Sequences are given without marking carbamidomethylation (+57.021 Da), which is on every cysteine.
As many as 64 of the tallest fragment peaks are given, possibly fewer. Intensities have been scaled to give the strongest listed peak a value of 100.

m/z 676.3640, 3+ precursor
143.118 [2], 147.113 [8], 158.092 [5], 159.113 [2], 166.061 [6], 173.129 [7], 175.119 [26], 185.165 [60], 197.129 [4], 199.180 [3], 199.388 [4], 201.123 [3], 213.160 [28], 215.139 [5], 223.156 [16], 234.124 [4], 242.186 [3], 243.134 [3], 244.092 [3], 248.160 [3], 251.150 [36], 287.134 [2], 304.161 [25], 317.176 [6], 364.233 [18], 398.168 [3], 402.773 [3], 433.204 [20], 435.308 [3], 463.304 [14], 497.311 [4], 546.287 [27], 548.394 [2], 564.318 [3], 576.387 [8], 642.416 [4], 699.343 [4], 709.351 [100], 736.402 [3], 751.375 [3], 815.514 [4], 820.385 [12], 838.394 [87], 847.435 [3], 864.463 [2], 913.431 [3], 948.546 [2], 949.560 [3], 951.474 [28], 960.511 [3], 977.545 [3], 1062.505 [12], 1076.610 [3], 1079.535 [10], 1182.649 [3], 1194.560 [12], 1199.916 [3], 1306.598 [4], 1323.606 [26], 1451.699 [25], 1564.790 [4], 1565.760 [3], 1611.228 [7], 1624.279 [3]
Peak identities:
175.119 y1
304.161 y2
433.204 y3
546.287 y4
709.351 y5
838.394 y6
951.474 y7
1079.535 y8
1194.560 y9
1323.606 y10
1451.699 y11
1564.790 y12
213.160 b2
463.304 b4
576.387 b5
948.546 b8
1076.610 b9
158.092 y1-17
287.134 y2-17
820.385 y6-18
1062.505 y8-17
815.514 b7-18
185.165 a2
435.308 a4
548.394 a5
215.139 internal LE-28
223.156 internal LH-28
242.186 internal LK
243.134 internal LE
244.092 internal DQ
251.150 internal LH
364.233 internal ILH
Possible identities:
#1 VILHLKEDQLEYLEER [99%]
PTMs: none; Molecular formula: C91H147N23O29; Calculated monoisotopic mass: 2026.0735 Da; Mass error: -1.6 ppm; Intensity explained: 84%; Backbone bonds with an ion: 13 of 15; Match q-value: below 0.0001; Species: Schistosoma mansoni; Order taken from the database: V1-I2, L3-H4

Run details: Organism of origin: Schistosoma mansoni. Recorded for this sample: material: esophageal fragment; time: adult, 45 days after mouse infection. The protease here was trypsin.